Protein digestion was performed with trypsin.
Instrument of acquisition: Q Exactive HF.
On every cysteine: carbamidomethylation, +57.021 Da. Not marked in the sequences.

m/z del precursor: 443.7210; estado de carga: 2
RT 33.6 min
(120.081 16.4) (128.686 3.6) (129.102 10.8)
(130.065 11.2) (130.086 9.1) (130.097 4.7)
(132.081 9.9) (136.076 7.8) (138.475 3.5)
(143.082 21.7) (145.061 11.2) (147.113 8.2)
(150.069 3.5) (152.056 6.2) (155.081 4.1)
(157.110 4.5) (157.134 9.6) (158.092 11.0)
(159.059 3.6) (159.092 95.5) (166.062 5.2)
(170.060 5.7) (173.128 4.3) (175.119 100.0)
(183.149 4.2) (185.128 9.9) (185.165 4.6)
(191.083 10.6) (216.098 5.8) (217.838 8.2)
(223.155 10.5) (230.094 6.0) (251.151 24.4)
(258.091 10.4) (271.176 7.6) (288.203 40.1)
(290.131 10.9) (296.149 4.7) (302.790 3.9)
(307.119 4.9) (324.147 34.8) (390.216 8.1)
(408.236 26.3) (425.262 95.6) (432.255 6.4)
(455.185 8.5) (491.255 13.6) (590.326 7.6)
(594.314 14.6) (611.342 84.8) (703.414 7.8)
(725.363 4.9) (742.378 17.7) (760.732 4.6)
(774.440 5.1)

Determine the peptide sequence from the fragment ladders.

Precursor: m/z 443.7210; charge: 2+; neutral mass: 885.427 Da.

y ions in order from the C-terminus, measured from water plus a proton (19.018):
y1 175.119: +156.101 = R
y2 288.203: +113.084 = L/I
y3 425.262: +137.059 = H
y4 611.342: +186.080 = W
y5 742.378: +131.036 = M
MH+ exceeds the last y ion by 144.06, corresponding to a gap, perhaps G + S

These steps get as far as <gap 144.06>MWHLR, leaving the gaps open. Leu and Ile weigh the same, so both are written L.

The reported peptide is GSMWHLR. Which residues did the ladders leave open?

Gap 144.06 -> GS (144.053)
Its calculated mass is 885.428 Da, and the precursor gives 885.427.

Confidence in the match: firm, 99%
Peak annotations:
145.061 → b2
157.110 → y1-H2O
158.092 → y1-NH3
159.092 → Imm-W
175.119 → y1
223.155 → internal-HL-CO
251.151 → internal-HL
258.091 → b3-H2O
271.176 → y2-NH3
288.203 → y2
296.149 → internal-WH-CO
324.147 → internal-WH
408.236 → y3-NH3
425.262 → y3
455.185 → internal-MWH
594.314 → y4-NH3
611.342 → y4
742.378 → y5